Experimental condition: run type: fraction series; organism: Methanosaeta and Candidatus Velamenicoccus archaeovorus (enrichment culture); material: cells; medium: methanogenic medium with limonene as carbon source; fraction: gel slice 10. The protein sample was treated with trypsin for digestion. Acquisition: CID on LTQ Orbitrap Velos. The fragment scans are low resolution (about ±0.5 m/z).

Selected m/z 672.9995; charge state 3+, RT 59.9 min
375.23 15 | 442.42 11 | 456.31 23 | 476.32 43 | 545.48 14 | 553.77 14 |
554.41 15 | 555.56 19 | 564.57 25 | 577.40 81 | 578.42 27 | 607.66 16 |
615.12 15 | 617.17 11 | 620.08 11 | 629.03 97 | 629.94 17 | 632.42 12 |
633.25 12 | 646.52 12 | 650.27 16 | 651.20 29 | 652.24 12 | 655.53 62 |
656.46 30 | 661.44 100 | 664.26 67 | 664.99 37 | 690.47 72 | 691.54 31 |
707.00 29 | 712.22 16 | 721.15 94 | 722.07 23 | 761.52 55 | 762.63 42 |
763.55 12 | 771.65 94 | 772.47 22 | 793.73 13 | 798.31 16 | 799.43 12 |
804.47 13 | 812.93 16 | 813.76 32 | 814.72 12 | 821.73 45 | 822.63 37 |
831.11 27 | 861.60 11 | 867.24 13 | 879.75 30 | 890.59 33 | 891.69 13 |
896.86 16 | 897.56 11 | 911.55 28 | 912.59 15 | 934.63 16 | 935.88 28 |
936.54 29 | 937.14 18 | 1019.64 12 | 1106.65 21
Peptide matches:
#1 M(+15.99)KIM(+15.99)DFLSEEAITTDLK (99%)
PTMs: oxidation on M1 and oxidation on M4
Molecular formula: C87H145N19O31S2
Bond coverage: 9 of 16
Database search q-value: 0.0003
Measured neutral mass: 2015.977 Da
Fragment annotation:
375.23 15 (y_3) | 442.42 11 (?) | 456.31 23 (b_7++) | 476.32 43 (y_4) | 545.48 14 (?) | 553.77 14 (y_10++) |
554.41 15 (?) | 555.56 19 (?) | 564.57 25 (b_9++) | 577.40 81 (y_5) | 578.42 27 (y_5 isotope) | 607.66 16 (?) |
615.12 15 (?) | 617.17 11 (?) | 620.08 11 (?) | 629.03 97 (b_10++) | 629.94 17 (?) | 632.42 12 (?) |
633.25 12 (?) | 646.52 12 (?) | 650.27 16 (?) | 651.20 29 (?) | 652.24 12 (?) | 655.53 62 (b_11-H2O++) |
656.46 30 (?) | 661.44 100 (?) | 664.26 67 (b_11++) | 664.99 37 (?) | 690.47 72 (y_6) | 691.54 31 (y_6 isotope) |
707.00 29 (?) | 712.22 16 (?) | 721.15 94 (b_12++) | 722.07 23 (?) | 761.52 55 (y_7) | 762.63 42 (?) |
763.55 12 (?) | 771.65 94 (b_13++) | 772.47 22 (?) | 793.73 13 (?) | 798.31 16 (?) | 799.43 12 (?) |
804.47 13 (?) | 812.93 16 (?) | 813.76 32 (?) | 814.72 12 (?) | 821.73 45 (b_14++) | 822.63 37 (?) |
831.11 27 (?) | 861.60 11 (?) | 867.24 13 (?) | 879.75 30 (b_15++) | 890.59 33 (y_8) | 891.69 13 (y_8 isotope) |
896.86 16 (?) | 897.56 11 (?) | 911.55 28 (b_7) | 912.59 15 (b_7 isotope) | 934.63 16 (?) | 935.88 28 (y_16++ or b_16++) |
936.54 29 (?) | 937.14 18 (?) | 1019.64 12 (y_9) | 1106.65 21 (y_10)